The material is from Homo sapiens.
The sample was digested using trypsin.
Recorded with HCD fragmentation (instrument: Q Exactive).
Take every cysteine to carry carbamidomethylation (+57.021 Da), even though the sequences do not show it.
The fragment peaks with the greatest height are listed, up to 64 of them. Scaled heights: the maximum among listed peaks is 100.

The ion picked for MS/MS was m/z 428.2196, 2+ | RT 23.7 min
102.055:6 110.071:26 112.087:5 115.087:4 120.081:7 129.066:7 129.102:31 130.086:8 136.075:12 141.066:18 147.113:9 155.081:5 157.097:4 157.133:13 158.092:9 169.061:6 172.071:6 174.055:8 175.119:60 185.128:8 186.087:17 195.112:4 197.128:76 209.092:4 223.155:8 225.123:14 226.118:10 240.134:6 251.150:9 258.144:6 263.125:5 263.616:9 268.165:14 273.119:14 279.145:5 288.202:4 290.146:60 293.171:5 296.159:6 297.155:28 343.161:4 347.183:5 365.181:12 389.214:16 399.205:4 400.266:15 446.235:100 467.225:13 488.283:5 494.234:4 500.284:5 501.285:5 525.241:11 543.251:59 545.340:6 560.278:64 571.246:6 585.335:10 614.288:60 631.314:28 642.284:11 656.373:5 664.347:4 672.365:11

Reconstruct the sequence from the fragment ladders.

Precursor: m/z 428.2196; charge: 2+; neutral mass: 854.425 Da.

y series | from C-terminus | start H2O + H+ (19.018):
y1 175.119: +156.101 = R
y2 290.146: +115.027 = D
y3 389.214: +99.068 = V
y4 446.235: +57.021 = G
y5 560.278: +114.043 = N
y6 631.314: +71.036 = A
The gap from the last y ion to the whole peptide (MH+) is 224.12, which corresponds to residues not identified by this step

From a start of one proton (1.007), the b ions read from the N-terminal end:
b 225.123: +224.116 = residues not identified by this step
b 296.159: +71.036 = A
b 467.225: +171.066 = tentatively G + N, order unknown
The gap from the last b ion to the whole peptide (MH+, less water) is 370.20, which corresponds to residues not identified by this step

The steps fix <224.116>ANGVDR, where a mass stands for residues that they leave open.

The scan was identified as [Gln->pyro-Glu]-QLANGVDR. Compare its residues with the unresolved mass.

Gap 224.116 -> [Gln->pyro-Glu]-QL (224.116)
Total: 854.425 Da calculated, 854.425 Da from the precursor.

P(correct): 99%
Ion assignments:
175.119	y1
290.146	y2
389.214	y3
446.235	y4
560.278	y5
631.314	y6
225.123	b2
296.159	b3
467.225	b5
158.092	y1-NH3
273.119	y2-NH3
543.251	y5-NH3
614.288	y6-NH3
197.128	a2
268.165	a3
129.102	int(GV-CO)
157.097	int(GV)
157.133	int(LA-CO)
172.071	int(NG)
185.128	int(LA)
186.087	int(AN)
112.087	Imm-R-NH3